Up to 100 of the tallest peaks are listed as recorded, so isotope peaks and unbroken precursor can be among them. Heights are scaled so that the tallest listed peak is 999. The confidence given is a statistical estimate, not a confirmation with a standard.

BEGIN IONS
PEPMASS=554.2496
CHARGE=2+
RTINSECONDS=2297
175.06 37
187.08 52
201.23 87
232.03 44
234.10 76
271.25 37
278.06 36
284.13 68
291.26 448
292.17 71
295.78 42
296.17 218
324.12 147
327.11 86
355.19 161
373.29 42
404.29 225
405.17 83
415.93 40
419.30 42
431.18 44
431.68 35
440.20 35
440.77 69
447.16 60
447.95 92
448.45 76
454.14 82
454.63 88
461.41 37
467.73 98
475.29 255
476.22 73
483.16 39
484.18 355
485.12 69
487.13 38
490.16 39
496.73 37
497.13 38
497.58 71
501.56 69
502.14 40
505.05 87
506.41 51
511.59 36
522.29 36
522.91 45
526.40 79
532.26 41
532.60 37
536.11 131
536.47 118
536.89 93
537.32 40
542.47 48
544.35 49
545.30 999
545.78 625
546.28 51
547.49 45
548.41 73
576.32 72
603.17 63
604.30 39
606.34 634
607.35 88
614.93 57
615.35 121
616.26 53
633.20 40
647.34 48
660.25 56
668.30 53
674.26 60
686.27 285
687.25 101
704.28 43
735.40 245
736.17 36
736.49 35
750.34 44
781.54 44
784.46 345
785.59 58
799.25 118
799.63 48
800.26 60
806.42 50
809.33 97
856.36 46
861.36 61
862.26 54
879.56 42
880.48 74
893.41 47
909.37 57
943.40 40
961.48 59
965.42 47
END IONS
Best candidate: EGDAEMALGSK, near certain, 99%
Modified residues: none; Chemical formula: C44H74N12O19S; Residues whose order the peaks leave open: E1-G2, S10-K11
Ion assignments: 187.08 (b2); 234.10 (y2); 284.13 (b3-H2O); 291.26 (y3); 355.19 (b4-H2O); 404.29 (y4); 405.17 (y4 isotope); 475.29 (y5); 476.22 (y5 isotope); 484.18 (b5-H2O); 485.12 (b5-H2O isotope); 502.14 (b5); 545.30 (p-H2O(2+)); 606.34 (y6); 607.35 (y6 isotope); 633.20 (b6); 686.27 (b7-H2O); 687.25 (b7-H2O isotope); 704.28 (b7); 735.40 (y7); 806.42 (y8); 856.36 (b9-H2O); 943.40 (b10-H2O)

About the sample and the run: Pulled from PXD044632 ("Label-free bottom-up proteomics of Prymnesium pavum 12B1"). Taxonomy: Prymnesium parvum. The sample: strain: 12B1; material: lyophilized cell pellet; extract: tryptic peptides (urea/SDS lysate). Proteolysis was carried out with trypsin. Instrument and fragmentation method: Orbitrap Fusion, CID. Fragment masses are of low resolution, good to about 0.5 m/z.